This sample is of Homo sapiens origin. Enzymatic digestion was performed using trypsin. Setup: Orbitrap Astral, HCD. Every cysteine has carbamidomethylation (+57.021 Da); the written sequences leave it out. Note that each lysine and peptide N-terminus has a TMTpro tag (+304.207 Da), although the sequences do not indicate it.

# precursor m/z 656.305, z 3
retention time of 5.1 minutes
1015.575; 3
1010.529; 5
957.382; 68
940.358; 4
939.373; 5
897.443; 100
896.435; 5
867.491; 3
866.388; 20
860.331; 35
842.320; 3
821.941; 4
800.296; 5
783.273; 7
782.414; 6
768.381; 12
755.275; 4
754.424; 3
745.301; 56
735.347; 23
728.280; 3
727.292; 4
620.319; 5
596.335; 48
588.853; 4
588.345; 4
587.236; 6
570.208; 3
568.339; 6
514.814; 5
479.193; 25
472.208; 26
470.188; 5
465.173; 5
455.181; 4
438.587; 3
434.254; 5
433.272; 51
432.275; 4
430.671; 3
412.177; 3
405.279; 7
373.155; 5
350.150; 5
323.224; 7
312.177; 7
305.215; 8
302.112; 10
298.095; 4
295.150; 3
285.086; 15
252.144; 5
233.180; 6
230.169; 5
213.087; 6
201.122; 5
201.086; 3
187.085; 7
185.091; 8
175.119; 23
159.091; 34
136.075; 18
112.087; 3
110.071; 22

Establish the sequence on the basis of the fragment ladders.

With a charge of 3+, the precursor at m/z 656.305 amounts to 1965.893 Da as a neutral molecule.

For the y series, read from the C-terminus and start from water plus a proton (19.018):
y1 175.119: +156.101 = R
y2 312.177: +137.058 = H
y3 472.208: +160.031 = C(+57.02)
y4 587.236: +115.028 = D
y6 745.301: +158.065 = a gap, perhaps A + S, or G + T
y7 860.331: +115.030 = D
y8 957.382: +97.051 = P
The last y ion falls 1009.52 short of MH+, which corresponds to a gap (residues unknown)

b series from the N-terminal end, starting value H+ (1.007):
b1 433.272: +432.265 = Q with the terminal +304.21
b2 596.335: +163.063 = Y
b3 782.414: +186.079 = W
b4 897.443: +115.029 = D
b5 1010.529: +113.086 = L/I

These singly charged ions give only part of the sequence: QYWDLPD[158.065]DCHR. I and L are not distinguished.

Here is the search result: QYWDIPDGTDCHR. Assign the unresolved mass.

158.065 Da is GT, whose residues add up to 158.069.
Calculated mass 1965.896 Da; observed 1965.893 Da.

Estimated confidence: 99%
Ion assignments: immonium H at 110.071; immonium R-NH3 at 112.087; immonium Y at 136.075; immonium W at 159.091; y1 at 175.119; int. PD-CO at 185.091; int. PD at 213.087; y2-NH3 at 295.150; int. CH at 298.095; int. WD at 302.112; intact tag at 305.215; y2 at 312.177; int. YW at 350.150; y6^2 at 373.155; a1 at 405.279; y7^2 at 430.671; b1 at 433.272; y3-NH3 at 455.181; int. YWD at 465.173; y8-H2O^2 at 470.188; y3 at 472.208; y8^2 at 479.193; a2 at 568.339; y4-NH3 at 570.208; y4 at 587.236; b2 at 596.335; y6-H2O at 727.292; y6-NH3 at 728.280; y6 at 745.301; a3 at 754.424; b3 at 782.414; y7-H2O at 842.320; y7 at 860.331; b4 at 897.443; y8-H2O at 939.373; y8-NH3 at 940.358; y8 at 957.382; b5 at 1010.529